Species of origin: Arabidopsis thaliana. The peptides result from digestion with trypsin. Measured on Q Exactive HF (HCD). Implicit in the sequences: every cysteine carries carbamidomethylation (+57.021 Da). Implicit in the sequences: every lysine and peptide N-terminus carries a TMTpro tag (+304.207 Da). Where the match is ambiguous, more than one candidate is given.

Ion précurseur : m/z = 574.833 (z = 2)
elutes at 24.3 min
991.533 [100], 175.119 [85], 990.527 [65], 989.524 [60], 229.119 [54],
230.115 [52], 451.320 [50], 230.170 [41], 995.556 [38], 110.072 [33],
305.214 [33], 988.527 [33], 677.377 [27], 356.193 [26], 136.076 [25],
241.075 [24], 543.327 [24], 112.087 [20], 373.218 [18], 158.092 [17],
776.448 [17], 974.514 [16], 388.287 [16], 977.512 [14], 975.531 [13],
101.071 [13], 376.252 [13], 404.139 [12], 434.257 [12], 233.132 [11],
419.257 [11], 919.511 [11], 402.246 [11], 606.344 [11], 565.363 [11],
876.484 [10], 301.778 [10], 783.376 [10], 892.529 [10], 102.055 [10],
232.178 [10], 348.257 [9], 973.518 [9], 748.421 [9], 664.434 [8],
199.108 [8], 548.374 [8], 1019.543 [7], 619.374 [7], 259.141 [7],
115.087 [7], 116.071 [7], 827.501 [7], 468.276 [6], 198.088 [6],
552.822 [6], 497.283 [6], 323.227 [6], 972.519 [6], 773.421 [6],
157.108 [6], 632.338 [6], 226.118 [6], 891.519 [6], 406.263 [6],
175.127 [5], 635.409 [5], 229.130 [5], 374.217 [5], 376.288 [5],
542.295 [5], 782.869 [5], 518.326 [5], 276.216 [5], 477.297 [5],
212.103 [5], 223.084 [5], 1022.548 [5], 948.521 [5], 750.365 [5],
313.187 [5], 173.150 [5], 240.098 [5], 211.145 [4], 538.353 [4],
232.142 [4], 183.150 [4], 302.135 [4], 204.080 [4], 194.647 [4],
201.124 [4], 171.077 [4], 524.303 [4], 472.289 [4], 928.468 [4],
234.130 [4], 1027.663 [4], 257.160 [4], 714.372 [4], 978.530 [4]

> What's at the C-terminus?
R = arginine.

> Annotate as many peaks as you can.
175.119: y(1) +R, 373.218: y(3) +PT, 472.289: y(4) +V, 543.327: y(5) +A, 773.421: y(7) +TE, 376.252: b(1) +A, 477.297: b(2) +T, 606.344: b(3) +E, 677.377: b(4) +A, 776.448: b(5) +V, 157.108: y(1)-H2O, 158.092: y(1)-NH3, 259.141: y(2)-NH3, 356.193: y(3)-NH3, 348.257: a(1), 102.055: E immonium, 112.087: R-NH3 immonium, 305.214: whole tag

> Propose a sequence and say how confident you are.
ATEAVPTR 0.99

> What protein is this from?
Glucose-1-phosphate adenylyltransferase small subunit, chloroplastic (APS1, P55228), residues 24 to 31 (not unique: other genes encoding it, 2).

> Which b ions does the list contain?
b1, b2, b3, b4 and b5.

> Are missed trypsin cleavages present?
None.

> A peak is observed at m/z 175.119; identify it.
That peak, m/z 175.119, is y(1): the last residue (R), charge 1+.